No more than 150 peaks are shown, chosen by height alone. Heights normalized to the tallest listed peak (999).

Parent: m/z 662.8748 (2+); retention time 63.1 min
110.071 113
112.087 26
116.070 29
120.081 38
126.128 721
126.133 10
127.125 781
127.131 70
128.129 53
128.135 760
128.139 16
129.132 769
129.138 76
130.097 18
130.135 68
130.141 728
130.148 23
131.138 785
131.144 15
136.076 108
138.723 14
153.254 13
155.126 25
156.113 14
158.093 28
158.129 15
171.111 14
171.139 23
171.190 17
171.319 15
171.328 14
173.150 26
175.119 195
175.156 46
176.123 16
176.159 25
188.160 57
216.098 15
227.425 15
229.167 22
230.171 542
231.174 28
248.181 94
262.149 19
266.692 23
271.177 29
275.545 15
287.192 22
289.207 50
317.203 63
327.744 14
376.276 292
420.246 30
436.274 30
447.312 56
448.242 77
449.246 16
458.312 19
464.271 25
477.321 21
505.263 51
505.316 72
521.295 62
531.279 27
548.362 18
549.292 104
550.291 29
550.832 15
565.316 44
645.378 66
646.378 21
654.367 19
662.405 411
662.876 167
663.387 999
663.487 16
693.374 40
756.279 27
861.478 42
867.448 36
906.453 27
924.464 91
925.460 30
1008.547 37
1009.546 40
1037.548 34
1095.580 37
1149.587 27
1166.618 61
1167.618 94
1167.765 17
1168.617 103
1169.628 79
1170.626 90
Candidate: (tmt)-SFTQSSGLIR (secure, 99%)
Molecular formula: C55[13C]4H98N15[15N]O18 | Calculated mass: 1323.7350 Da | Mass error: +0.1 ppm | Explained intensity: 64% | Bonds covered: 8 of 9 | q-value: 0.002 | Protein match: Zinc finger and SCAN domain-containing protein 9 (ZSCAN9, O15535) | Position in protein: 262-271 | Taxon: Homo sapiens | Neutral mass: 1323.735 Da
Peak identities:
  175.119 y1
  458.312 y4
  861.478 y8
  1008.547 y9
  317.203 b1
  464.271 b2
  565.316 b3
  693.374 b4
  867.448 b6
  924.464 b7
  1037.548 b8
  158.093 y1-NH3
  271.177 y2-NH3
  906.453 b7-H2O
  289.207 a1
  436.274 a2
  654.367 prec-NH3 2+
  662.876 prec 2+
  112.087 immonium R-NH3
  120.081 immonium F
  230.171 whole tag
  126.128 reporter
  126.133 reporter
  127.125 reporter
  127.131 reporter
  128.129 reporter
  128.135 reporter
  128.139 reporter
  129.132 reporter
  129.138 reporter
  130.135 reporter
  130.141 reporter
  130.148 reporter
  131.138 reporter
  131.144 reporter
  176.123 y1 M+1
  231.174 whole tag M+1
  925.460 b7 M+1
  1009.546 y9 M+1

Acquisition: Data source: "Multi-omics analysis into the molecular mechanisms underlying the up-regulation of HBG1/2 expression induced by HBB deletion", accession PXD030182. The material is from Homo sapiens. Sample conditions: strain: HUDEP2; material: cells; mixed conditions: wild type and HBB knockout. The protease here was trypsin. MS/MS on LTQ Orbitrap, fragmentation by HCD.